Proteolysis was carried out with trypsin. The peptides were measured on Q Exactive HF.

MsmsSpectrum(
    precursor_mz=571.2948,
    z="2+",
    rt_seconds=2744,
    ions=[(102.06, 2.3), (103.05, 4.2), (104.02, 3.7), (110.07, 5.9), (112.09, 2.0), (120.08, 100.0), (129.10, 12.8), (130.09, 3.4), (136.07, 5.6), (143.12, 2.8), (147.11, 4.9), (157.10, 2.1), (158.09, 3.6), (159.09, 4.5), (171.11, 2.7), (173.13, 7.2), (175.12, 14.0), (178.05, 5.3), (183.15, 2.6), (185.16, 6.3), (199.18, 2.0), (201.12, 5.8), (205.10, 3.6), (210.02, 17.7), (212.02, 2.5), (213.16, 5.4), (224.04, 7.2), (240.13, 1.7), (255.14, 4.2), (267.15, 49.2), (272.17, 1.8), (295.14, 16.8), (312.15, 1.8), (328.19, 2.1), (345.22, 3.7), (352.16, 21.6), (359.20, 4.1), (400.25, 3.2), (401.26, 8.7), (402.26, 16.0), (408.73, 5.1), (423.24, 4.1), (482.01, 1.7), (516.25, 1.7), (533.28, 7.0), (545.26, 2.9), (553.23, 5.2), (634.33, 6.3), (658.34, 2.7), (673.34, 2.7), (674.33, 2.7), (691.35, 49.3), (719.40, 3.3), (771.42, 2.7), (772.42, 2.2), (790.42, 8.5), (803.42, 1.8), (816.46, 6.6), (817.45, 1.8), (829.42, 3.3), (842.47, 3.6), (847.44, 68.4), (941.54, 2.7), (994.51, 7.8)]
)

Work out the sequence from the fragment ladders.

A neutral mass of 1140.575 Da follows from the precursor at m/z 571.2948 with charge 2+.

y ladder from the C-terminus, baseline water + proton = 19.018:
y1 175.12: +156.10 = R
y3 345.22: +170.10 = possibly A + V, or G + L/I (order not shown)
y5 533.28: +188.06 = possibly G + M, or S + T (order not shown)
y6 634.33: +101.05 = T
y7 691.35: +57.02 = G
y8 790.42: +99.07 = V
y9 847.44: +57.02 = G
y10 994.51: +147.07 = F
How far from the last y ion to MH+? 147.07 = F

b series, reading in from the N-terminus, initial value a proton (1.007):
b2 295.14: +294.13 = tentatively F + F
b3 352.16: +57.02 = G

The steps fix FFGVGT[188.06 Da][170.10 Da]R, where a mass stands for residues that they leave open.

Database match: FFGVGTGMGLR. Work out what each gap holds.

GM accounts for the 188.06 gap (calc. 188.062).
GL accounts for the 170.10 gap (calc. 170.106).
Whole peptide: calculated 1140.575 Da, measured 1140.575.

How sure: 99%
Annotated peaks: 175.12: y1, 345.22: y3, 533.28: y5, 267.15: y5²⁺, 634.33: y6, 691.35: y7, 790.42: y8, 847.44: y9, 994.51: y10, 295.14: b2, 352.16: b3, 158.09: y1-NH3, 328.19: y3-NH3, 516.25: y5-NH3, 673.34: y7-H2O, 674.33: y7-NH3, 772.42: y8-H2O, 129.10: GV-CO internal, 143.12: GL-CO internal, 157.10: GV internal, 171.11: GL internal, 205.10: FG internal, 112.09: immonium R-NH3, 120.08: immonium F
Apparently also in the isolation window: SIVALLADSPR [z=2] - 201.12: b2, 272.17: y2, 359.20: y3, 545.26: y5, 658.34: y6, 842.47: y8, 941.54: y9